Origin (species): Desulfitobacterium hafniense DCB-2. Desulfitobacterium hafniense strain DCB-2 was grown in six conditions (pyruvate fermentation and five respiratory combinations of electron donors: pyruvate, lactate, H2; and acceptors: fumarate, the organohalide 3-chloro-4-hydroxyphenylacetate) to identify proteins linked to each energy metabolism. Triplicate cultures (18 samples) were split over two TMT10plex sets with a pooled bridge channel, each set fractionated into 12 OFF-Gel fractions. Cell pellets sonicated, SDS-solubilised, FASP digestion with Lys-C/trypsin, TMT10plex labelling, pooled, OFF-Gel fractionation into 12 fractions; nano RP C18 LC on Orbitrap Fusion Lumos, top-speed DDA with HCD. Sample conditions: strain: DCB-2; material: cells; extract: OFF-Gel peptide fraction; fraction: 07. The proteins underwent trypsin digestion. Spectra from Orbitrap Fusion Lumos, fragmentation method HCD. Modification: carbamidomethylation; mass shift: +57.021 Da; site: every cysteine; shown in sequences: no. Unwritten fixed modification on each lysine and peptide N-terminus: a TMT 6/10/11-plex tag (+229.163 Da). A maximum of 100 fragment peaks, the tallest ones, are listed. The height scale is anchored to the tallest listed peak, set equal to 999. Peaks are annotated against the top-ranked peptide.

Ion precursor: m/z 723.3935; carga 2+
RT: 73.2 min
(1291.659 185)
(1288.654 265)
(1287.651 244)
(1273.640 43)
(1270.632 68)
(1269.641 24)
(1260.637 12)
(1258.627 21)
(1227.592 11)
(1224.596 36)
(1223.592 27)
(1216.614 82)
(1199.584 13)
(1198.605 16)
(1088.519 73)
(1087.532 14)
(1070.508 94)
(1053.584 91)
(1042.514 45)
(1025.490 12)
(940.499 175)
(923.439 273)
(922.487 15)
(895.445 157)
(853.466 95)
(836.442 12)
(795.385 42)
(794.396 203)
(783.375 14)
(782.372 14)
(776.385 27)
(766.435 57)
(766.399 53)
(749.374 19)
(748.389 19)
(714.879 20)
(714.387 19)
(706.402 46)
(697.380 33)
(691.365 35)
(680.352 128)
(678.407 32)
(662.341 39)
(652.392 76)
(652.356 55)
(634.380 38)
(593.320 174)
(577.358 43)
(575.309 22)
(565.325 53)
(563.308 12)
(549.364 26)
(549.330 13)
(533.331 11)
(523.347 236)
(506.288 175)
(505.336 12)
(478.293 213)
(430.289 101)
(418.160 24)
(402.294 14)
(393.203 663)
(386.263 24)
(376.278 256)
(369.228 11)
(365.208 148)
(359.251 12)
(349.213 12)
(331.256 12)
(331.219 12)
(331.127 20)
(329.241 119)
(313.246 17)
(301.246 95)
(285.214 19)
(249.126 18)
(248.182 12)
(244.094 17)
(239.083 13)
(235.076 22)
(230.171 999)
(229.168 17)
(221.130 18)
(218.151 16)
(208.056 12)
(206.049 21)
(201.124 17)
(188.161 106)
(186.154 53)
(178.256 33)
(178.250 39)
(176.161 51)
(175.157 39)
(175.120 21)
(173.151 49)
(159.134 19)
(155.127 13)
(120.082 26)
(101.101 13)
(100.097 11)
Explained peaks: 376.278 (y1+); 523.347 (y2+); 652.392 (y3+); 766.435 (y4+); 853.466 (y5+); 940.499 (y6+); 1053.584 (y7+); 393.203 (b1+); 506.288 (b2+); 593.320 (b3+); 680.352 (b4+); 794.396 (b5+); 923.439 (b6+); 1070.508 (b7+); 359.251 (y1-NH3+); 505.336 (y2-H2O+); 634.380 (y3-H2O+); 836.442 (y5-NH3+); 922.487 (y6-H2O+); 575.309 (b3-H2O+); 662.341 (b4-H2O+); 776.385 (b5-H2O+); 365.208 (a1+); 478.293 (a2+); 565.325 (a3+); 652.356 (a4+); 766.399 (a5+); 895.445 (a6+); 1042.514 (a7+); 714.387 (precursor-H2O++); 714.879 (precursor-NH3++); 201.124 (internal IS); 244.094 (internal NE); 331.127 (internal SNE); 418.160 (internal SSNE); 120.082 (imm(F)); 230.171 (whole tag)
Interpretation: M[Dioxidation]ISSNEFK
Match confidence: 0.90
PTMs: dioxidation on M1
Formula: C57[13C]8H106N12[15N]2O20S
Theoretical neutral mass: 1444.7638 Da
Mass error: +6.0 ppm
Matched intensity: 65%
Backbone bonds with an ion: 7 of 7
Source protein: Elongation factor P (efp, B8FQ76)
Location: 1-8
Organism: Desulfitobacterium hafniense
Observed mass: 1444.772 Da